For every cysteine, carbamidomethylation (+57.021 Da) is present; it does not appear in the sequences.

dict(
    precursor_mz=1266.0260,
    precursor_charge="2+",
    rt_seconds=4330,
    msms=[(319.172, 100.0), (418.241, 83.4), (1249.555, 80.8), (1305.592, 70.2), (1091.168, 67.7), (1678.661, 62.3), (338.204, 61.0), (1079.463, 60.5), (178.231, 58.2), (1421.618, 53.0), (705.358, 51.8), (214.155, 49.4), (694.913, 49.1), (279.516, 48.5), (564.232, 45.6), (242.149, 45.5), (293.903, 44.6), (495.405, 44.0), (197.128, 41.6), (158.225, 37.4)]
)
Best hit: QILEMS[Phospho]AEEDNLEEDDTAVSGR
Certainty: about even
Not ruled out: none in contention
Neutral mass: 2530.037 Da
Annotation:
214.155 a2
242.149 b2
319.172 y3
338.204 b3-NH3
418.241 y4
705.358 y7
1305.592 y12

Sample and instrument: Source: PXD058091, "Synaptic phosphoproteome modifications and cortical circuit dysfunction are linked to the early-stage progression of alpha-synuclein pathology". The analysed material came from Mus musculus. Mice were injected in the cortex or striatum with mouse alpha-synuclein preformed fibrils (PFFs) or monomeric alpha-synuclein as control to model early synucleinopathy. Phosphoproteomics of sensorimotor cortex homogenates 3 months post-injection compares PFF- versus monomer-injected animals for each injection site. Sample conditions: strain: C57; material: sensorimotor cortex homogenate; treatment: alpha-synuclein preformed fibrils; time: 3 months post-injection; extract: phosphopeptide enrichment (PolyMAC). The proteins were cleaved with trypsin. Spectra were recorded on Orbitrap Fusion Lumos using HCD fragmentation.